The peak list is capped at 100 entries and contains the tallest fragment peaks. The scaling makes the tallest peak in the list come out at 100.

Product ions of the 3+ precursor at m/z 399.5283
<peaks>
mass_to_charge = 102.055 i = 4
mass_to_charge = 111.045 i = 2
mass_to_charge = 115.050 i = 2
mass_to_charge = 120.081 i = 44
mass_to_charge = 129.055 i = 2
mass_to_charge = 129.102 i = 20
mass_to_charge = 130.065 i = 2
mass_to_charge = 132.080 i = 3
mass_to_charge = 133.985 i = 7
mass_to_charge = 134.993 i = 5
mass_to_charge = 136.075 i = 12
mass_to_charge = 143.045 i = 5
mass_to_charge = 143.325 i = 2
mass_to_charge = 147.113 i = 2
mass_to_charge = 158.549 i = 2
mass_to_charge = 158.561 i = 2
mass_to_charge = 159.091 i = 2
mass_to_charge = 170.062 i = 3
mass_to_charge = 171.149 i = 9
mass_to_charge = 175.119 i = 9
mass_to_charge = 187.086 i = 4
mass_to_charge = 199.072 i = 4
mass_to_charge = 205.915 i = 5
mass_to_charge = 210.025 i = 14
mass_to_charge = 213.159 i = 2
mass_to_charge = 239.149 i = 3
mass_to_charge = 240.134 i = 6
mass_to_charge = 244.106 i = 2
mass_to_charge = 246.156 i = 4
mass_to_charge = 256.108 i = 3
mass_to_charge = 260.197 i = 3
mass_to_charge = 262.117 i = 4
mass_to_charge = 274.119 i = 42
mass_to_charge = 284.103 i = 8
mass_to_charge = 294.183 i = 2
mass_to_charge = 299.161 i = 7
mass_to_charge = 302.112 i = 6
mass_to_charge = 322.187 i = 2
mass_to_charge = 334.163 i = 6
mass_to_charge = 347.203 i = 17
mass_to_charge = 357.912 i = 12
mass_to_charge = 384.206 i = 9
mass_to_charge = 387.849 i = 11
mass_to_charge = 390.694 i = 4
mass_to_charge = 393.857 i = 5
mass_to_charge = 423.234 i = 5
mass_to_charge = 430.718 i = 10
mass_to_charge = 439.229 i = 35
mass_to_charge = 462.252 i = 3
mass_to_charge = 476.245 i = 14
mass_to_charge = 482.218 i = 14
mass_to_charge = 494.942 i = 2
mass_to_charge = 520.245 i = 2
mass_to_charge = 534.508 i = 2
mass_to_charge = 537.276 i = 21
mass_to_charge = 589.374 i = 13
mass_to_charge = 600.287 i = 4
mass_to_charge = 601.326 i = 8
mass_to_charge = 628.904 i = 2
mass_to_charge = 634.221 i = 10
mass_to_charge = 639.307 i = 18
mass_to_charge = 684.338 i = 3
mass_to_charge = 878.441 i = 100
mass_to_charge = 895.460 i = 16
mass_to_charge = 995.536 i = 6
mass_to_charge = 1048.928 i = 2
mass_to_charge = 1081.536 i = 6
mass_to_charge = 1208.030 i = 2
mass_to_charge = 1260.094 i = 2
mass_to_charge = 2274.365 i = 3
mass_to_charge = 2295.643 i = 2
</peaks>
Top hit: DWQKYETAR [0.99]
Modified residues: none | Monoisotopic mass: 1195.5622 Da | Backbone bonds with an ion: 8 of 8 | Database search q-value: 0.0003
Interpreted peaks: y1 at 175.12; y2 at 246.16; y3 at 347.20; y4 at 476.25; y5 at 639.31; y6++ at 384.21; y7 at 895.46; y7+++ at 299.16; y8 at 1081.54; b2 at 302.11; y7-NH3 at 878.44; y7-H2O++ at 439.23; b2-H2O at 284.10; a2 at 274.12; prec-NH3+++ at 393.86; E immonium at 102.06; Y immonium at 136.08; W immonium at 159.09

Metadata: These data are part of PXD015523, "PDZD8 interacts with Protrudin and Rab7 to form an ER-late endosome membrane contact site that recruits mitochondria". Material from Homo sapiens was analysed. The sample: strain: HCT116; material: cells; treatment: DSP crosslinking; extract: immunoprecipitation, on-bead tryptic digest. The peptides result from digestion with trypsin. Instrument = Q Exactive Plus. The peak lists were processed by MaxQuant, which moves fragments of known charge to their 1+ m/z.